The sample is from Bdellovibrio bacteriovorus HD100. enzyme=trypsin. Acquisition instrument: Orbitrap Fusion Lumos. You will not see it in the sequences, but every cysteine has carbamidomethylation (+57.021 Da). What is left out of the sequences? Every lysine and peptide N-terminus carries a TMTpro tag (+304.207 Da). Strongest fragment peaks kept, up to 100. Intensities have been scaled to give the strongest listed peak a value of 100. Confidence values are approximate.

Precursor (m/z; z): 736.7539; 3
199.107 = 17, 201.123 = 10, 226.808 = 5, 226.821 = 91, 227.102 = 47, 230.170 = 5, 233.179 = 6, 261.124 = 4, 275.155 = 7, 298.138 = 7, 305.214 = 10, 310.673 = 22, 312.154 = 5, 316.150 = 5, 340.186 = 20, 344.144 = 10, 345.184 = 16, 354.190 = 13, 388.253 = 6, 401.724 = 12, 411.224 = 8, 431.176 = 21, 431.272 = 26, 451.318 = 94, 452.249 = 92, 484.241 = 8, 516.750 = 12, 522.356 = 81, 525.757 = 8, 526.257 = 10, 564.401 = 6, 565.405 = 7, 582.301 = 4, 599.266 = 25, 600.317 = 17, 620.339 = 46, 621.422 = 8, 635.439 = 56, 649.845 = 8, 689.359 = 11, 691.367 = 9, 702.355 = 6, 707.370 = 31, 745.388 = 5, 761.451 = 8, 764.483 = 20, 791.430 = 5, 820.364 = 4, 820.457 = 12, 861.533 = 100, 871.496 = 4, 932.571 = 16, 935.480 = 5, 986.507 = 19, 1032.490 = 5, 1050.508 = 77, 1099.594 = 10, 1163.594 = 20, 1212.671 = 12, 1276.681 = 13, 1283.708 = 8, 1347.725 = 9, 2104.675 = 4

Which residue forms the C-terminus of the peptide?
Lysine, K.

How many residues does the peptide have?
Its length is 15 residues.

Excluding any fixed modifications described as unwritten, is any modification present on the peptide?
Affirmative: oxidation on M1.

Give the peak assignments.
451.318 y1; 522.356 y2; 635.439 y3; 764.483 y4; 861.533 y5; 431.272 y5^2; 932.571 y6; 452.249 b1; 620.339 b3; 707.370 b4; 820.457 b5; 935.480 b6; 1050.508 b7; 1163.594 b8; 1276.681 b9; 1347.725 b10; 689.359 b4-H2O; 986.507 b7-CH4SO; 1032.490 b7-H2O; 1099.594 b8-CH4SO; 1212.671 b9-CH4SO; 1283.708 b10-CH4SO; 199.107 int(PE-CO); 201.123 int(SL); 227.102 int(PE); 298.138 int(APE); 316.150 int(SLD); 340.186 int(PEL); 344.144 int(LDD); 411.224 int(LAPE); 431.176 int(SLDD); 484.241 int(PASLD); 599.266 int(PASLDD); 305.214 cleaved tag

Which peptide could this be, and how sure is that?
{"M(ox)PASLDDLLAPELAK": 0.99}

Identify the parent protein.
Thiamine ABC transporter (thiB, Q6MQ87), residues 152 to 166.

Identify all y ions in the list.
y1, y2, y3, y4, y5 and y6.